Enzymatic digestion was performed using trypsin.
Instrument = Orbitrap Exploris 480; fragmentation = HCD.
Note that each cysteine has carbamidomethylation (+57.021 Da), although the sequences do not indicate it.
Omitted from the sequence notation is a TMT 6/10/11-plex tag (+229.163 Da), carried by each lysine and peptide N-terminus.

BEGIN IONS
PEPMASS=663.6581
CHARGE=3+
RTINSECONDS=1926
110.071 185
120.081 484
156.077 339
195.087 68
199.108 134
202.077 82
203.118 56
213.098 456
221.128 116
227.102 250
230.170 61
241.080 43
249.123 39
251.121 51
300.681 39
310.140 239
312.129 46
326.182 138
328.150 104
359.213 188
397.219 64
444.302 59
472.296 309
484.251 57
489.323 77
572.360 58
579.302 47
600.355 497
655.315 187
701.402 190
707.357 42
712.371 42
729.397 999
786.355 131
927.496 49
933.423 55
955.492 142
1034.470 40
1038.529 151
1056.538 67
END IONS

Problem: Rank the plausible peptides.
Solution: EIQEPETFMGNSAIGH (prob. 99%)

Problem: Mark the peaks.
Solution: 729.40: b4 | 600.36: b3 | 120.08: Imm-F | 213.10: y2 | 156.08: y1 | 472.30: b2 | 227.10: EP internal | 310.14: PET-H2O internal | 701.40: a4 | 359.21: b1 | 655.32: y7 | 110.07: Imm-H | 1038.53: b7-H2O | 955.49: b6 | 326.18: y3 | 199.11: EP-CO internal | 786.36: y8 | 221.13: TF-CO internal | 328.15: PET internal | 195.09: y2-H2O | 1056.54: b7 | 397.22: y4 | 230.17: intact tag | 444.30: a2 | 572.36: a3 | 484.25: y5 | 933.42: y9 | 927.50: a6 | 712.37: b4-NH3 | 1034.47: y10 | 249.12: TF internal

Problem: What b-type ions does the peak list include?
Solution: b1, b2, b3, b4, b6 and b7.

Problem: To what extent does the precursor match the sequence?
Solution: From the calculated m/z, 663.6577, an error of +0.6 ppm follows.

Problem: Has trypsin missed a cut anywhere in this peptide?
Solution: None.